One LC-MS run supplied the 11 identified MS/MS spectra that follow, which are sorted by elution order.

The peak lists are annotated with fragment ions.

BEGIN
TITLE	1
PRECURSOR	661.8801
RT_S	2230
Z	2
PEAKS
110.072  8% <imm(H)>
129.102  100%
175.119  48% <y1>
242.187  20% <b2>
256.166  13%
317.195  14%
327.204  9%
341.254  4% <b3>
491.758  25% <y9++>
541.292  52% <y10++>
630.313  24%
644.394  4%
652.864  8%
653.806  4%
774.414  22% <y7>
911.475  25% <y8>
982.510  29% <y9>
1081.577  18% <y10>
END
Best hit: LKVAHDALKGDR - strong

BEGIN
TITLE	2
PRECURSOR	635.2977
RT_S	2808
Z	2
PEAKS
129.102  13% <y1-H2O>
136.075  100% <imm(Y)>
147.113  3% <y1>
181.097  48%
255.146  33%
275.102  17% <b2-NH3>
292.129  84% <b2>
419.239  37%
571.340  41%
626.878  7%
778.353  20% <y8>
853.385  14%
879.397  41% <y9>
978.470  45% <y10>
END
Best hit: YQVTGNGGSMQK - strong

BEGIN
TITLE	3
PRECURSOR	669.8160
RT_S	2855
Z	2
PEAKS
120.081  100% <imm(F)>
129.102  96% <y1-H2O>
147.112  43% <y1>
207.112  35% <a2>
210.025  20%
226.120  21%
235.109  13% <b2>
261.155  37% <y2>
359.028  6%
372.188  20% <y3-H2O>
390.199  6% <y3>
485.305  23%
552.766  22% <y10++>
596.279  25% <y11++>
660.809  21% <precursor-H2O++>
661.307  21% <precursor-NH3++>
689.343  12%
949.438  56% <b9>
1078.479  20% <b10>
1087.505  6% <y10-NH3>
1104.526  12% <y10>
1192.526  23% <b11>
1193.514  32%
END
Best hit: FSGTDRIGDENK - strong

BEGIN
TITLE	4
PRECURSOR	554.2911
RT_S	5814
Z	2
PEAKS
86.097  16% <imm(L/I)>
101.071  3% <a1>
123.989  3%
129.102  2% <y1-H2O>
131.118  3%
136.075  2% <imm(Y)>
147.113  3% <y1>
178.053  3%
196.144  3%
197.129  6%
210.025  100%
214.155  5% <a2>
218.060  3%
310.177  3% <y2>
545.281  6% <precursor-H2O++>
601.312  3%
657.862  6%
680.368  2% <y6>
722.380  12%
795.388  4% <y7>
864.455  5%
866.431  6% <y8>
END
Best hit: QLADADALYK - strong

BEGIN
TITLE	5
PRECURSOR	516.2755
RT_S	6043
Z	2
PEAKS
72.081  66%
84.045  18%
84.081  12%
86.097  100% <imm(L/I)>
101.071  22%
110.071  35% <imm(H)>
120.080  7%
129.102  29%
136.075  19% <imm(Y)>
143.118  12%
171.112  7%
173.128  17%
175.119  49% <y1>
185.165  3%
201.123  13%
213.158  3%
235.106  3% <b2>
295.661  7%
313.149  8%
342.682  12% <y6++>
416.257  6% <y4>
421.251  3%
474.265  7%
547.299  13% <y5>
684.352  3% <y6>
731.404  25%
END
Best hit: YALHMLAGR - very strong

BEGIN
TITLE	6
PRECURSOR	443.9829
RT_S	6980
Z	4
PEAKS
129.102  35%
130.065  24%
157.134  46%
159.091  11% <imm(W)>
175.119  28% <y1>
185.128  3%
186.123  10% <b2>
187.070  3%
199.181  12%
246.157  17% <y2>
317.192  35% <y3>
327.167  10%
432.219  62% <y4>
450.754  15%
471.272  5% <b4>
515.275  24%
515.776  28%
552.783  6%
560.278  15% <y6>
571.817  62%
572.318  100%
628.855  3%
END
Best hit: GKWVKIEGWEGADAAR - strong

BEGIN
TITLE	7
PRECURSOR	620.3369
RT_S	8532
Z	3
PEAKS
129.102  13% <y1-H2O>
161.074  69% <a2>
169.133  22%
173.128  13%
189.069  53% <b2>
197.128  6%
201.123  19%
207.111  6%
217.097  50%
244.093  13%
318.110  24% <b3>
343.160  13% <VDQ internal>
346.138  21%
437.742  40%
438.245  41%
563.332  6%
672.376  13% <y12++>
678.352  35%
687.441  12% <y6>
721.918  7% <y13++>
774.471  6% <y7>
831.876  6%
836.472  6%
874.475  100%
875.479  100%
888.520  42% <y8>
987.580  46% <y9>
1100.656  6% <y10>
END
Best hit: GMEVVDQIVNSPTTIKK - very strong

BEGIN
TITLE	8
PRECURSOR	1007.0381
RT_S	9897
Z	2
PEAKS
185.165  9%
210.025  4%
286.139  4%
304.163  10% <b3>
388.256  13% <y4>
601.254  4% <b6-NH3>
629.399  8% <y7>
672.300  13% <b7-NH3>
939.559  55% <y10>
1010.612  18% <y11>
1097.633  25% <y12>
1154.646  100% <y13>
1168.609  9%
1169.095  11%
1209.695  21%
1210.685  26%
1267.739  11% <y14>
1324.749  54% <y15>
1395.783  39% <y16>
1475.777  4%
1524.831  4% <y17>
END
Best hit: GVFANEAGLGSAPNVAAVAAVK - very strong

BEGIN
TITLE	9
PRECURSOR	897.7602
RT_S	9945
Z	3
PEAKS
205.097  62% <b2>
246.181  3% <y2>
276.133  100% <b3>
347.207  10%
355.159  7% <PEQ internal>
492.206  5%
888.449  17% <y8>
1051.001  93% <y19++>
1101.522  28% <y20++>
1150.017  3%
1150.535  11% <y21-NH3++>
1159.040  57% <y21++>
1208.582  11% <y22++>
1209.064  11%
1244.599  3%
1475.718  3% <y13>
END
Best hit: GFAVDTPEQAAEAC[Carbamidomethyl]DKIGGNEWVVK - strong

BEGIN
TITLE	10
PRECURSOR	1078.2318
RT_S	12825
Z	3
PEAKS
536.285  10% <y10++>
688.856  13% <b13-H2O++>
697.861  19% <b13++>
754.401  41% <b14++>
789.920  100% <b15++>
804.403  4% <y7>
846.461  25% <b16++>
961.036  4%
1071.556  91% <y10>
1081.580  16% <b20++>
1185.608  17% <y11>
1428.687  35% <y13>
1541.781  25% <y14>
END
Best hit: LSAHDLRPAQFSALAIIDQNPGLMQADLAR - strong

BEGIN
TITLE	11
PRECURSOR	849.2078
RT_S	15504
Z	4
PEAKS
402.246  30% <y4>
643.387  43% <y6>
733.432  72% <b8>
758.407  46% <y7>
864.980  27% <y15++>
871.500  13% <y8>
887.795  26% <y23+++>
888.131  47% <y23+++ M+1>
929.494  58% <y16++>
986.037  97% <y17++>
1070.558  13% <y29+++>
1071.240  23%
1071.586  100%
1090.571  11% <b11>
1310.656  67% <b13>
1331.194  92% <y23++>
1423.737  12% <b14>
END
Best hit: ALAAGIHVPEMYGIIETEKEIEKLDQIIGGR - strong

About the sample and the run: Taxon: Pseudomonas putida KT2440. The sample: strain: PaW85 (KT2440 isogenic); material: whole cells; genotype: rluA deletion; medium: M9 glucose + casamino acids; time: mid-log phase. Digested with trypsin. MS/MS acquired on LTQ Orbitrap XL.